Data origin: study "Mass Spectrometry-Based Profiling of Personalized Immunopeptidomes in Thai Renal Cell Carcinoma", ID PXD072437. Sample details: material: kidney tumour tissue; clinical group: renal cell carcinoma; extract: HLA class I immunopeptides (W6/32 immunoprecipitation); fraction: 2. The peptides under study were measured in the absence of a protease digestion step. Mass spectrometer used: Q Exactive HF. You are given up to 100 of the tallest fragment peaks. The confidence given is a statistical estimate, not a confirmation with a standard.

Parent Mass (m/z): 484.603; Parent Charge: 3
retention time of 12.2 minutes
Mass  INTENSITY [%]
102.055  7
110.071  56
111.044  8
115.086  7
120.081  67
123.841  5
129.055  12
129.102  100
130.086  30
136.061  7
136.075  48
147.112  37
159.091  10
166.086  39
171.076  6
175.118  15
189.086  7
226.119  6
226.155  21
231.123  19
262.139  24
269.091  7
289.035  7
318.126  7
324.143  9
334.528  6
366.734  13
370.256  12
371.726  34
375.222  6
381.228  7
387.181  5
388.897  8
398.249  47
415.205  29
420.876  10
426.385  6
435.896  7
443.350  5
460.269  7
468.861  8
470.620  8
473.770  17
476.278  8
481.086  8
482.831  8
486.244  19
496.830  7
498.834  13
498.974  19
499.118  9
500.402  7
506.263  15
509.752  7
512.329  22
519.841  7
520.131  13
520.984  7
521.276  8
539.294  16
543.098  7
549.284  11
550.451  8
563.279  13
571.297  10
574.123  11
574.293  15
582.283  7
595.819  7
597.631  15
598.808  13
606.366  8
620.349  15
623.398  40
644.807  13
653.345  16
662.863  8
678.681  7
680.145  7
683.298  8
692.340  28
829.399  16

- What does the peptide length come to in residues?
  A total of 12 residues.

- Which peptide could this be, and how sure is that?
  RVAAPKHWMLDK
Match confidence: 99%

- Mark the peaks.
  110.071 -> H immonium | 129.102 -> y1-H2O | 130.086 -> y1-NH3 | 147.112 -> y1 | 159.091 -> W immonium | 226.155 -> internal PK | 262.139 -> y2 | 318.126 -> internal WM | 324.143 -> internal HW | 370.256 -> a4 | 371.726 -> b7-H2O²⁺ | 375.222 -> y3 | 398.249 -> b4 | 415.205 -> y6²⁺ | 473.770 -> b8²⁺ | 506.263 -> y4 | 539.294 -> b9²⁺ | 598.808 -> y10²⁺ | 606.366 -> b6-NH3 | 623.398 -> b6 | 653.345 -> b11²⁺ | 692.340 -> y5 | 829.399 -> y6

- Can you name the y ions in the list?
  y1, y2, y3, y4, y5, y6 and y10.

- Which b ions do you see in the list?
  b4, b6, b8, b9 and b11.

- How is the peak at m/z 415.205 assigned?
  That peak, m/z 415.205, is y6²⁺: the last 6 residues (HWMLDK), charge 2+.

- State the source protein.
  Small ribosomal subunit protein eS4, X isoform (RPS4X, P62701), residues 11 to 22 (other genes whose proteins hold it: 2).